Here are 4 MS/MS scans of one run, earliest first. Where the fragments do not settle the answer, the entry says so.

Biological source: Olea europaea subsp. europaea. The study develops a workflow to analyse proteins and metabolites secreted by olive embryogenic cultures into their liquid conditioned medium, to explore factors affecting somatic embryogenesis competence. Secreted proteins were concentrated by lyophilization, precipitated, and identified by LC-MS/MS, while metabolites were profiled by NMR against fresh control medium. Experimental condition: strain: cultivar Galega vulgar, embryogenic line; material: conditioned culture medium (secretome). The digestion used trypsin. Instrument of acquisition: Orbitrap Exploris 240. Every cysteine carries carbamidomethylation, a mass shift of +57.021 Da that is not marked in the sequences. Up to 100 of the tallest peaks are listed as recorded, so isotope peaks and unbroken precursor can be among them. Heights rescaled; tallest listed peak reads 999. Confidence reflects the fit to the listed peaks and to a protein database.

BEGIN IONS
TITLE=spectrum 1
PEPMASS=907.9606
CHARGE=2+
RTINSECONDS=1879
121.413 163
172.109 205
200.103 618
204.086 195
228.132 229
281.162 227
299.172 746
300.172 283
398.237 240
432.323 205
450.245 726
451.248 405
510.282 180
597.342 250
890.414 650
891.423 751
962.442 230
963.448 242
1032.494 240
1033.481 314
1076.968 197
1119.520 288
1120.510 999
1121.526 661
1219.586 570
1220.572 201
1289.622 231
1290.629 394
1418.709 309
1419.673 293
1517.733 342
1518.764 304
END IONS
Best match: QAVVQAVSAAPNNN[Deamidated]GFAR
Confidence: probable
Alternatives: n/a
PTMs: deamidation on N14 | Molecular formula: C77H123N25O26 | Bonds covered: 9 of 17 | Measured neutral mass: 1813.907 Da | Order not shown by the fragments: Q1-A2, P11-N14, G15-R18
Fragment matches: y4 450.245 | y8 890.414 | y10 1032.494 | y11 1119.520 | y13 1289.622 | b2 200.103 | b3 299.172 | b4 398.237 | b6 597.342 | b3-H2O 281.162 | a2 172.109 | internal-VQ 228.132 | b3 M+1 300.172 | y4 M+1 451.248

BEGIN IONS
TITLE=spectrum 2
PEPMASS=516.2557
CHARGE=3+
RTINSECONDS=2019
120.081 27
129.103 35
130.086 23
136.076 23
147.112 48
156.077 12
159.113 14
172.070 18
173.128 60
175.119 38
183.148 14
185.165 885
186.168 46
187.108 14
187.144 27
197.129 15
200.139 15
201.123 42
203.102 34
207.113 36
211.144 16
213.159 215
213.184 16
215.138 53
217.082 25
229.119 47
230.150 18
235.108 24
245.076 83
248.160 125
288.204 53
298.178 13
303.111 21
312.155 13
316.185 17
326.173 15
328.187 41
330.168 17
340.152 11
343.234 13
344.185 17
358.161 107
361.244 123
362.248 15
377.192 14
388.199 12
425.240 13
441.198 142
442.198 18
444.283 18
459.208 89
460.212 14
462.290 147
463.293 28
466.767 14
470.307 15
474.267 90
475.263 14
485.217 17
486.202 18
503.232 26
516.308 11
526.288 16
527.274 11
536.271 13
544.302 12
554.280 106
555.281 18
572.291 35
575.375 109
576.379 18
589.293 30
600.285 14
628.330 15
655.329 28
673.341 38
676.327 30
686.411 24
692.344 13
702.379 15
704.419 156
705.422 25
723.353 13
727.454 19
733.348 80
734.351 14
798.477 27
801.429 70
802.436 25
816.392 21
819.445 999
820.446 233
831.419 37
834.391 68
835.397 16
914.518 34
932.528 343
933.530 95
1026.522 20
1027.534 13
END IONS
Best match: MGNISPLTGSN[Deamidated]GEIR
Confidence: probable
Alternatives: n/a
PTMs: deamidation on N11 | Molecular formula: C63H107N19O24S | Bonds covered: 10 of 14 | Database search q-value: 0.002 | Measured neutral mass: 1545.745 Da | Order not shown by the fragments: M1-N3, I4-S5, G12-E13
Fragment matches: y1 175.119 | y2 288.204 | y4 474.267 | y5 589.293 | y6 676.327 | y7 733.348 | y8 834.391 | b3 303.111 | b5 503.232 | b6 600.285 | y8-H2O 816.392 | y10-H2O 1026.522 | b5-H2O 485.217 | b5-NH3 486.202 | y7 M+1 734.351 | y8 M+1 835.397 | y10-H2O M+1 1027.534

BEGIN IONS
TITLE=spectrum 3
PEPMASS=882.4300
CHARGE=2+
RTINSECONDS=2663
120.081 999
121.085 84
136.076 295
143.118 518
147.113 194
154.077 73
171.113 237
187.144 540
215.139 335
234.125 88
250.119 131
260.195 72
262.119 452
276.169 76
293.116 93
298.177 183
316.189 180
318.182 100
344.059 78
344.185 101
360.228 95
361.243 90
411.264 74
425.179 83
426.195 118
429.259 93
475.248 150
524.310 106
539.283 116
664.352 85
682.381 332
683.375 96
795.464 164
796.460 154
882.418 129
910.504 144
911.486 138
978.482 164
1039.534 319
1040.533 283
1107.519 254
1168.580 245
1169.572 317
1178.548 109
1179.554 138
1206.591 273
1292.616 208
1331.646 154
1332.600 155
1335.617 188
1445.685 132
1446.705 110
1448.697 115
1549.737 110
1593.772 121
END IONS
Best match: AVFNYEEDIGTYTIK picked at isotope +1
Confidence: secure
Alternatives: n/a
PTMs: none | Molecular formula: C81H119N17O27 | Bonds covered: 11 of 14 | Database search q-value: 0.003 | Measured neutral mass: 1762.845 Da (M+1 peak) | Order not shown by the fragments: A1-V2, E7-D8, G10-T11
Fragment matches: y1 147.113 | y2 260.195 | y3 361.243 | y4 524.310 | y6 682.381 | y7 795.464 | y9 1039.534 | y10 1168.580 | y11 1331.646 | y12 1445.685 | b2 171.113 | b3 318.182 | a2 143.118 | internal-TI-CO 187.144 | internal-TI 215.139 | internal-FN-CO 234.125 | internal-FN 262.119 | internal-YE 293.116 | immonium F 120.081 | immonium Y 136.076 | immonium F M+1 121.085 | y9 M+1 1040.533

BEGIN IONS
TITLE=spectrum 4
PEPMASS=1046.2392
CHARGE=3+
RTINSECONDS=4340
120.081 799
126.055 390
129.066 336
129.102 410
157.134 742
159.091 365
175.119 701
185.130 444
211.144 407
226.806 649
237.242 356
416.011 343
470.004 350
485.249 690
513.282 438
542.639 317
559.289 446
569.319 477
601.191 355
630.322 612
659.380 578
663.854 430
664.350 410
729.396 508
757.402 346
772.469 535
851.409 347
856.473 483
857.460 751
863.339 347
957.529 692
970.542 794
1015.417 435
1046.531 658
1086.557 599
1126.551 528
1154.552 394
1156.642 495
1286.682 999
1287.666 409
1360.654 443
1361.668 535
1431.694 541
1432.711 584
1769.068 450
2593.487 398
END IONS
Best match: NPSLFAVQLINEPLASGVSLETVTK[Carbamyl]FYR
Confidence: uncertain
Alternatives: n/a
Measured neutral mass: 3135.696 Da
Fragment matches: y1 175.119 | y3 485.249 | y5 757.402 | y6 856.473 | y7 957.529 | y8 1086.557 | y10 1286.682 | b5 559.289 | b6 630.322 | b7 729.396 | b8 857.460 | b9 970.542 | immonium F 120.081